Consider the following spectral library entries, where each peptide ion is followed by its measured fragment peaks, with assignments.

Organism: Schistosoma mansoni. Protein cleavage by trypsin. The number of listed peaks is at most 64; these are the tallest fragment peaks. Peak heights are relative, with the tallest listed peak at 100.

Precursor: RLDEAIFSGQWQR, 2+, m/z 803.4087
112.084 2
120.081 4 F immonium
129.102 7
130.086 3
136.076 5
145.097 2
147.113 5
157.108 1 y1-H2O
158.092 2 y1-NH3
159.091 6 W immonium
173.093 2
173.128 18
175.119 9 y1
201.124 7
225.171 3
235.106 1
259.123 2
260.196 3
284.159 1
286.151 2 y2-NH3
313.233 2
331.233 1
368.192 3 b3-NH3
385.218 11 b3
455.204 2
472.232 2 y3-NH3
494.299 4
497.233 2 b4-NH3
514.263 3 b4
568.273 2 b5-NH3
585.302 2 b5
593.367 3
674.335 1 y5
698.391 2 b6
761.366 2 y6
785.369 2
807.462 4
845.451 2 b7
890.500 2
908.436 5 y7
954.502 2
961.526 2
989.509 2 b9
1021.526 2 y8
1025.529 2
1062.588 4
1089.564 2 a10
1092.558 6 y9
1117.566 7 b10
1126.575 2
1127.594 1
1221.600 11 y10
1275.647 3
1286.660 2
1336.630 4 y11
1403.703 2 a12
1431.708 1 b12
1432.688 2 y12-NH3
1449.700 4 y12
1546.755 1
1570.771 2
1588.786 31
1605.810 100 p
1723.835 1
Probability correct: 0.99

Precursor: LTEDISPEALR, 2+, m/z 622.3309
86.097 100 L/I immonium
101.071 7
102.055 13 E immonium
110.071 63
112.087 6 R-NH3 immonium
120.081 29
129.102 35
130.086 14
136.075 83
142.123 9
147.113 22
149.023 14
155.081 5
169.133 7
171.113 9
171.149 39
173.128 5
175.119 32 y1
183.149 7
185.165 6
187.144 33 a2
197.128 16 b2-H2O
200.139 6
201.123 12
203.102 6
213.087 7
215.139 20 b2
220.119 9
221.103 12
223.107 6
223.155 7
244.164 7
248.114 5
248.160 7
249.098 20
249.159 16
257.124 5
260.196 6
265.118 5
285.227 15
293.112 12
298.139 5 internal-PEA
315.176 5
326.171 7 b3-H2O
346.124 10 internal-TED
359.240 8 y3
361.244 8
362.180 5
397.281 10
459.207 6 b4
474.329 6
489.233 6
585.336 27 y5
603.375 6
672.367 36 y6
690.406 6
712.344 13
766.434 21
785.452 20 y7
811.412 13
900.474 19 y8
948.467 10
1029.518 18 y9
1030.507 8
Probability correct: 0.99

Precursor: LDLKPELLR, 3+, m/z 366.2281
84.081 26 K-NH3 immonium
86.097 82 L/I immonium
88.076 4
88.112 1
101.107 1 K immonium
110.071 2
120.081 1
129.102 93
141.102 1
149.023 6
158.092 2 y1-NH3
175.118 15 y1
183.113 7
185.080 2
199.108 3 internal-PE-CO
199.180 1 internal-LL-CO
201.123 18 a2
202.107 1
203.091 2
223.166 1
227.102 9 internal-PE
227.174 1 internal-LL
229.118 2 b2
242.186 3 internal-LK
252.170 2
255.007 1
271.175 2 y2-NH3
288.203 3 y2
331.137 2
340.186 9 b6-NH3(2+)
369.727 1 y6-NH3(2+)
384.259 2 y3-NH3
401.286 11 y3
425.276 1
453.267 2 b4-NH3
512.314 1 y4-H2O
530.330 7 y4
591.362 1
609.372 1 y5-H2O
610.356 5 y5-NH3
627.380 100 y5
755.479 12 y6
Probability correct: 0.99